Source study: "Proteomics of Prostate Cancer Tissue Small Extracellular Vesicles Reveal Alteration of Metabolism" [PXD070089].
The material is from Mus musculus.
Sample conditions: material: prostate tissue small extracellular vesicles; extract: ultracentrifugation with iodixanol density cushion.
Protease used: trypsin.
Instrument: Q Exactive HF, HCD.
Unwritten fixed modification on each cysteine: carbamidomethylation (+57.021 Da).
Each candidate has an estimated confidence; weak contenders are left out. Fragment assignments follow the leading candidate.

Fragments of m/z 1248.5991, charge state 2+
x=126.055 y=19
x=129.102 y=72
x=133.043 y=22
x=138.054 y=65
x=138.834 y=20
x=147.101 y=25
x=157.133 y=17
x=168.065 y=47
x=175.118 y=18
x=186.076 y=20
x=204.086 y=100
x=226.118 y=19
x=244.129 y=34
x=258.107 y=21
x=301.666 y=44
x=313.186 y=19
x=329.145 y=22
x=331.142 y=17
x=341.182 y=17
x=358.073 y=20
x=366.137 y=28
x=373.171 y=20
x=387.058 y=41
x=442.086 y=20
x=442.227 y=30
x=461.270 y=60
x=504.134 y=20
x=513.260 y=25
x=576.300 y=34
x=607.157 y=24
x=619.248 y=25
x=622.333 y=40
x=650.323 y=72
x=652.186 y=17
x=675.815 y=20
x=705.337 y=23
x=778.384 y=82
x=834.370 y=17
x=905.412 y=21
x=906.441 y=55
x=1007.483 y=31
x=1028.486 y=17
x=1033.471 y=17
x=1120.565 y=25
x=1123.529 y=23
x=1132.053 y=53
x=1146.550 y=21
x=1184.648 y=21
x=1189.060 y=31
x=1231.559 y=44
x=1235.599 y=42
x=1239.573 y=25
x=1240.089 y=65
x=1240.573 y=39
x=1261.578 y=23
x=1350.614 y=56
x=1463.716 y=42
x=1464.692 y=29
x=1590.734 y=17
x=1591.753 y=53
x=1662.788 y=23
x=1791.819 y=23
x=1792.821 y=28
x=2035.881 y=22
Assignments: {"y(4)": 461.270, "y(5) +D": 576.300, "y(6) +E": 705.337, "y(7) +E": 834.370, "y(8) +A": 905.412, "y(9) +Q": 1033.471, "y(10) +L": 1146.550, "y(11) +D": 1261.578, "y(14) +TLD": 1590.734, "b(3) +ALQ": 313.186, "b(4) +E": 442.227, "b(5) +A": 513.260, "b(6) +H": 650.323, "b(7) +Q": 778.384, "b(8) +Q": 906.441, "b(9) +T": 1007.483, "b(10) +L": 1120.565, "b(11) +D": 1235.599, "b(12) +D": 1350.614, "b(12)++": 675.815, "b(13) +L": 1463.716, "b(14) +Q": 1591.753, "b(15) +A": 1662.788, "b(16) +E": 1791.819, "b(18) +ED": 2035.881, "b(20)++ +KV": 1132.053, "b(21)++ +N": 1189.060, "b(20)-NH3++": 1123.529, "a(2)": 157.133, "precursor-H2O++": 1239.573, "precursor-NH3++": 1240.089, "int(DK)": 244.129, "int(QE)": 258.107, "int(QEA)": 329.145, "int(EDK)": 373.171, "b(16) iso1": 1792.821}
Proposed peptides:
- ALQEAHQQTLDDLQAEEDKVNT: 99%
Modified residues: none
Theoretical neutral mass: 2495.1776 Da
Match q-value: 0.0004
Precursor neutral mass: 2495.184 Da
Cleavage: one end was not made by the enzyme
Order not fixed by the main ion series: A1-Q3, K19-V20